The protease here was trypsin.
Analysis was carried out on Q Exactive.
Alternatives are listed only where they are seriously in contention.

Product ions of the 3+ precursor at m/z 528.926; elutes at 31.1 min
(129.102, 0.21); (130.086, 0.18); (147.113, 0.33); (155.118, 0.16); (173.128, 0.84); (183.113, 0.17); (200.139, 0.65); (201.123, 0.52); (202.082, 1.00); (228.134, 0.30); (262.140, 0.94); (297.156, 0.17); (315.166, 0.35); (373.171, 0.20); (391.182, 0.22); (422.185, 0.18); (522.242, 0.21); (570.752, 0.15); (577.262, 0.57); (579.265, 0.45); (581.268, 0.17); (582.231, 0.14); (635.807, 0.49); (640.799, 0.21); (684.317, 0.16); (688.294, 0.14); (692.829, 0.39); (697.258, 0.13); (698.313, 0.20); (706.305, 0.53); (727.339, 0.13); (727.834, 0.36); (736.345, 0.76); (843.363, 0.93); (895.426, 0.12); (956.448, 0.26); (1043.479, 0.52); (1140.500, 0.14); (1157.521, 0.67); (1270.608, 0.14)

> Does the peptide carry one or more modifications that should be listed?
No modifications to list.

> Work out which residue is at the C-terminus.
Lysine [K].

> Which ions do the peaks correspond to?
147.11 -> y1; 262.14 -> y2; 391.18 -> y3; 577.26 -> y4; 706.31 -> y5; 843.36 -> y6; 422.19 -> y6++; 956.45 -> y7; 1043.48 -> y8; 522.24 -> y8++; 1157.52 -> y9; 579.27 -> y9++; 1270.61 -> y10; 635.81 -> y10++; 692.83 -> y11++; 736.35 -> y12++; 201.12 -> b2; 315.17 -> b3; 129.10 -> y1-H2O; 130.09 -> y1-NH3; 373.17 -> y3-H2O; 688.29 -> y5-H2O; 1140.50 -> y9-NH3; 570.75 -> y9-NH3++; 684.32 -> y11-NH3++; 727.34 -> y12-H2O++; 727.83 -> y12-NH3++; 183.11 -> b2-H2O; 297.16 -> b3-H2O; 173.13 -> a2; 200.14 -> int NL-CO; 202.08 -> int SN; 228.13 -> int NL; 582.23 -> int HEWE

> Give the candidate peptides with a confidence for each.
LSNLNSLHEWEDK (confidence 0.99)

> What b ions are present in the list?
b2 and b3.